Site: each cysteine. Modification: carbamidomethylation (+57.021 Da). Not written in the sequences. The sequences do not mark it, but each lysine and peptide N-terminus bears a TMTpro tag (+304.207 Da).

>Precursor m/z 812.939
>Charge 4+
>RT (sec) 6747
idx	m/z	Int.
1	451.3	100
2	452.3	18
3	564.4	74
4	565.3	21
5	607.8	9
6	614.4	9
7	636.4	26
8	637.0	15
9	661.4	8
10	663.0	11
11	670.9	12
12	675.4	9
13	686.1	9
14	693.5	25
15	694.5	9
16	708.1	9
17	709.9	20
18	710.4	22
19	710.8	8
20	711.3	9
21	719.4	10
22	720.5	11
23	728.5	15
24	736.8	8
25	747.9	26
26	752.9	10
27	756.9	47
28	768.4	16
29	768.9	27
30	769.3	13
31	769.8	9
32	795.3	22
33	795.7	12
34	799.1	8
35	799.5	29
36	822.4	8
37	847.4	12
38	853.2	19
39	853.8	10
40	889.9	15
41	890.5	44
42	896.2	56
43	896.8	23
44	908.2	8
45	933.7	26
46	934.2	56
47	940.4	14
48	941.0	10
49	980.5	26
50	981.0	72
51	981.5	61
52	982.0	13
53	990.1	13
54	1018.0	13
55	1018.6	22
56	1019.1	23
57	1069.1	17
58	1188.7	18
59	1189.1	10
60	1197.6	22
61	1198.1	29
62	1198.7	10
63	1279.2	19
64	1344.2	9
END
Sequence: AAQVGCM(+15.99)LATLVIETVGTQEYELK
Est. probability: 90%
Not ruled out: none found
PTMs: oxidation on M7; Molecular formula: C130[13C]14H240N30[15N]4O45S2; Intensity explained: 24%; Backbone bonds with an ion: 6 of 23; Protein match: Putative Adenosine kinase (KY5_2143c, A0A291Q602); Position in protein: 276-299; Taxon: Streptomyces formicae; Observed mass: 3247.727 Da; Order not fixed by the main ion series: A1-V12, I13-V16, T18-Y21
Annotated peaks: 451.3 y1, 452.3 y1 isotope, 564.4 y2, 565.3 y2 isotope, 636.4 y8²⁺, 675.4 y3-H2O, 693.5 y3, 694.5 y3 isotope, 768.4 b12²⁺, 1018.0 b17²⁺, 1197.6 y7-NH3 or b20²⁺

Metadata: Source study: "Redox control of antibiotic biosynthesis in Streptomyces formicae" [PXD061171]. The sample under study is from Streptomyces formicae. Sample details: material: whole-cell biomass; medium: SFM agar; time: 5 days growth. Proteolysis: trypsin. Acquisition details: instrument Orbitrap Eclipse, fragmentation CID. MS2 resolution: low (0.5 m/z tolerance).